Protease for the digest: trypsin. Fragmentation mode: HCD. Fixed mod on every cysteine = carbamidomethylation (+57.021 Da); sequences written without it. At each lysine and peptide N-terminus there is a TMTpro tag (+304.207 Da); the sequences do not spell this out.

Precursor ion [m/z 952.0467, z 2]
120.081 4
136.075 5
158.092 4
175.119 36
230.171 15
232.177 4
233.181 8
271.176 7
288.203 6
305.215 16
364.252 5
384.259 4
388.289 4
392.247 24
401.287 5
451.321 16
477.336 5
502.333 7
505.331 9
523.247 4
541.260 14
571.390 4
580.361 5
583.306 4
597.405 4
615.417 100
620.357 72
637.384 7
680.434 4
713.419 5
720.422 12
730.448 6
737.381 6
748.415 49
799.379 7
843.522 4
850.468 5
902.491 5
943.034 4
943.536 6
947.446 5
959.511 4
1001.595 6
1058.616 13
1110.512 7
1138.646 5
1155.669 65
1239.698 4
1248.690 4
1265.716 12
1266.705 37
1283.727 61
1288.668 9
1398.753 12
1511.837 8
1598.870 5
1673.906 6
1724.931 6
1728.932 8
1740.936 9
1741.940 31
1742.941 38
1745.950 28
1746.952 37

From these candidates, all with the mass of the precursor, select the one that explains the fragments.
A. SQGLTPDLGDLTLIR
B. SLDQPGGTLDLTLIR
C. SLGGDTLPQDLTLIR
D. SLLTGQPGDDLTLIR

The peptide is SLDQPGGTLDLTLIR (B).

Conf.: 99%
Marked peaks: 158.092 y1-NH3, 175.119 y1, 271.176 y2-NH3, 288.203 y2, 305.215 intact tag, 364.252 a1, 384.259 y3-NH3, 392.247 b1, 401.287 y3, 477.336 a2, 502.333 y4, 505.331 b2, 541.260 PGGTLD internal, 597.405 y5-H2O, 615.417 y5, 620.357 b3, 713.419 y6-NH3, 720.422 a4, 730.448 y6, 748.415 b4, 843.522 y7, 902.491 b6, 943.034 prec-H2O++, 943.536 prec-NH3++, 959.511 b7, 1001.595 y9, 1058.616 y10, 1138.646 y11-NH3, 1155.669 y11, 1265.716 y12-H2O, 1266.705 y12-NH3, 1283.727 y12, 1288.668 b10, 1398.753 y13, 1511.837 y14, 1598.870 b13-NH3